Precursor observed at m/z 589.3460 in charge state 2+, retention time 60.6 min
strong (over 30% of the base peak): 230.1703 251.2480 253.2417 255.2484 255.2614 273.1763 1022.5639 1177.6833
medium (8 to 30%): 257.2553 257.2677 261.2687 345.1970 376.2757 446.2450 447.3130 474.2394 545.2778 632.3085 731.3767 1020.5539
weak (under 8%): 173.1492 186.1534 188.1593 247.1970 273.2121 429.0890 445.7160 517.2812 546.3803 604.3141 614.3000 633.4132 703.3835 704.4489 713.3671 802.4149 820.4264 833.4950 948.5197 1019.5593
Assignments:
376.2757 y1 +K(tmt)
447.3130 y2 +A
546.3803 y3 +V
633.4132 y4 +S
704.4489 y5 +A
833.4950 y6 +E
345.1970 b1 +(tmt)-D
474.2394 b2 +E
545.2778 b3 +A
632.3085 b4 +S
731.3767 b5 +V
802.4149 b6 +A
614.3000 b4-H2O
713.3671 b5-H2O
446.2450 a2
517.2812 a3
604.3141 a4
703.3835 a5
1177.6833 precursor
230.1703 whole tag
Hits: {"(tmt)-DEASVAK(tmt)": "99%"}
Modified residues: a TMT 6/10/11-plex tag on the N-terminus and a TMT 6/10/11-plex tag on K7 | Cleavages seen: 6 of 6 | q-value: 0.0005 | Observed mass: 1176.677 Da | Order taken from the database: none

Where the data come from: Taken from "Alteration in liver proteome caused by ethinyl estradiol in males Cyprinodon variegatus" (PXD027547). The analysed material came from Cyprinodon variegatus. The proteins underwent trypsin digestion. Instrument: LTQ Orbitrap Elite.